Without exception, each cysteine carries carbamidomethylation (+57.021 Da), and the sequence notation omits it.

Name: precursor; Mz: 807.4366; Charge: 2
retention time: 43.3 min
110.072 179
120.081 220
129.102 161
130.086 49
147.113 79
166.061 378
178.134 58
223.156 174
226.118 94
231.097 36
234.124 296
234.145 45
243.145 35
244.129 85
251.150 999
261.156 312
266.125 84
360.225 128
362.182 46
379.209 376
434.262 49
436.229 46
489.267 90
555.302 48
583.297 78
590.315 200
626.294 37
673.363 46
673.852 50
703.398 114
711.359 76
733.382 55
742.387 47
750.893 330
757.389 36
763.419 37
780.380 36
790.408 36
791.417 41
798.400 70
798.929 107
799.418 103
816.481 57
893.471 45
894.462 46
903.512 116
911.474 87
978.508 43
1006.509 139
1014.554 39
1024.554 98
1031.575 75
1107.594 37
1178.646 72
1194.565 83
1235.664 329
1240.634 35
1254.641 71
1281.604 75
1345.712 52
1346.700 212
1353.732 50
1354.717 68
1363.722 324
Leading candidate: IHQGFQSLLTEVNK - 99%
Formula: C72H116N20O22
Monoisotopic mass: 1612.8573 Da
Explained intensity: 76%
Cleavages seen: 13 of 13
Taxon: Homo sapiens
Measured neutral mass: 1612.859 Da
Matched peaks: b2 = 251.15 | b3 = 379.21 | y13^2+ = 750.89 | y11 = 1235.66 | y12 = 1363.72 | y2 = 261.16 | Imm-F = 120.08 | y12-NH3 = 1346.70 | y5 = 590.32 | Imm-H = 110.07 | a2 = 223.16 | y1-H2O = 129.10 | y3 = 360.23 | y8 = 903.51 | y6 = 703.40 | precursor-NH3^2+ = 798.93 | b9 = 1024.55 | y4 = 489.27 | b8 = 911.47 | y2-NH3 = 244.13 | internal HQ = 266.13 | y1 = 147.11 | b5 = 583.30 | b6 = 711.36 | y9 = 1031.58 | y10 = 1178.65 | b11 = 1254.64 | y7 = 816.48 | y12-H2O = 1345.71 | y12-NH3^2+ = 673.85 | y1-NH3 = 130.09 | a5 = 555.30 | y13-NH3^2+ = 742.39 | b4 = 436.23 | b3-NH3 = 362.18 | y12-H2O^2+ = 673.36 | b8-H2O = 893.47 | y9-NH3 = 1014.55 | b10-H2O = 1107.59 | b7-H2O = 780.38 | internal TE = 231.10 | y2-H2O = 243.15

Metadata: Sample organism: Homo sapiens. Which fragmentation method? HCD.